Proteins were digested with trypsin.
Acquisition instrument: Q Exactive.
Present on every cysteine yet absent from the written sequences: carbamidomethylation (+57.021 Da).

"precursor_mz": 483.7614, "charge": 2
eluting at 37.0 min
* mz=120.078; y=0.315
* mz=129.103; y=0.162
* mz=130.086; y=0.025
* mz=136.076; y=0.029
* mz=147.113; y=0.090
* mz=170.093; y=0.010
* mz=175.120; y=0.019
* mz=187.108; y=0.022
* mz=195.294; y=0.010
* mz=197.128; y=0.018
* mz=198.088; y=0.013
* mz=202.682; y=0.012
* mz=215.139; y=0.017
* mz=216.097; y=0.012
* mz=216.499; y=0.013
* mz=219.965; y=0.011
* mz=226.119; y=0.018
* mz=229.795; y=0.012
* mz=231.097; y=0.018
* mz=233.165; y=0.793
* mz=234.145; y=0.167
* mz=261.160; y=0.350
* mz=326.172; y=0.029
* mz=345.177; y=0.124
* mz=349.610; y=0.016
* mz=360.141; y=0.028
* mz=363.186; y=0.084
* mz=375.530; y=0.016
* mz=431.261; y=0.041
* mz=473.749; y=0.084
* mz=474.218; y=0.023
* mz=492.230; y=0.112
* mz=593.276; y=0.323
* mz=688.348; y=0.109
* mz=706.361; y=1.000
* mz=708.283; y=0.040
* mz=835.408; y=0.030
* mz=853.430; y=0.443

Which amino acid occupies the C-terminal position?
Lysine [K].

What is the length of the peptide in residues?
A total of 8 residues.

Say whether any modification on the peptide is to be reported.
No modification to report.

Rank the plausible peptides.
IFLTEESK
Estimated probability: 0.99
Runners-up: none

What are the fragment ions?
147.113 -> y1, 234.145 -> y2, 363.186 -> y3, 492.230 -> y4, 593.276 -> y5, 706.361 -> y6, 853.430 -> y7, 261.160 -> b2, 129.103 -> y1-H2O, 130.086 -> y1-NH3, 345.177 -> y3-H2O, 474.218 -> y4-H2O, 688.348 -> y6-H2O, 233.165 -> a2, 197.128 -> internal-LT-H2O, 215.139 -> internal-LT, 231.097 -> internal-TE, 360.141 -> internal-TEE